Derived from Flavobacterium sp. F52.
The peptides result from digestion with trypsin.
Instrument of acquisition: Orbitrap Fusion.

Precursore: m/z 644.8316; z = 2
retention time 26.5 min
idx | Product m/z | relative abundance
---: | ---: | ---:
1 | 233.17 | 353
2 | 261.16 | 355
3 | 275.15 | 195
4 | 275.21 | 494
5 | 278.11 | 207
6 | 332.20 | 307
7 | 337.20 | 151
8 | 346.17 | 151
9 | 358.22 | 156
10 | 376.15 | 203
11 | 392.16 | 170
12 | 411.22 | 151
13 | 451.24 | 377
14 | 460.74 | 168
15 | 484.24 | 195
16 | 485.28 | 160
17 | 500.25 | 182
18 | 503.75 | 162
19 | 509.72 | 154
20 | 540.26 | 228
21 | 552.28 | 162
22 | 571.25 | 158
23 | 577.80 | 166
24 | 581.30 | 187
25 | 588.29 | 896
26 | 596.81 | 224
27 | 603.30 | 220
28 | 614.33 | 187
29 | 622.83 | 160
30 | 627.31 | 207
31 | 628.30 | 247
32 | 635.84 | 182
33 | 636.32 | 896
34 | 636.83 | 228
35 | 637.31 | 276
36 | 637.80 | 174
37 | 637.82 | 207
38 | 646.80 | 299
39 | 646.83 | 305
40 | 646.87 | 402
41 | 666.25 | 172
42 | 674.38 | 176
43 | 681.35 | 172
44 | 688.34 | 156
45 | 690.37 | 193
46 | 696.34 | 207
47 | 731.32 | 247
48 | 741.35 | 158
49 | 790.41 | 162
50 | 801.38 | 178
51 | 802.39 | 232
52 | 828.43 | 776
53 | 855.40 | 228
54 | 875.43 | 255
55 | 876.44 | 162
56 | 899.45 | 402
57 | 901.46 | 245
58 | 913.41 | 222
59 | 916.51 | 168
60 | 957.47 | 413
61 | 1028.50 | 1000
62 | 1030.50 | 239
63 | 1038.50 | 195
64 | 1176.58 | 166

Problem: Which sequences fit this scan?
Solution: LFAEFENYKK
Assignment confidence: 99%

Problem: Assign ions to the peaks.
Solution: 275.21 = y2 | 828.43 = y6 | 957.47 = y7 | 1028.50 = y8 | 588.29 = y9^2 | 261.16 = b2 | 332.20 = b3 | 233.17 = a2 | 636.32 = parent-17^2

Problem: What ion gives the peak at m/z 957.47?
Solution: The peak at m/z 957.47 comes from y7, that is, the last 7 residues (EFENYKK), charge 1+.

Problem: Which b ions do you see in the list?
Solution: b2 and b3.

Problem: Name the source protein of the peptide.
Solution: Protein GrpE (grpE, A0A246GCC4, Flavobacterium columnare), residues 51 to 60 (other genes whose proteins hold it: 1).

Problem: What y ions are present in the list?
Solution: y2, y6, y7, y8 and y9.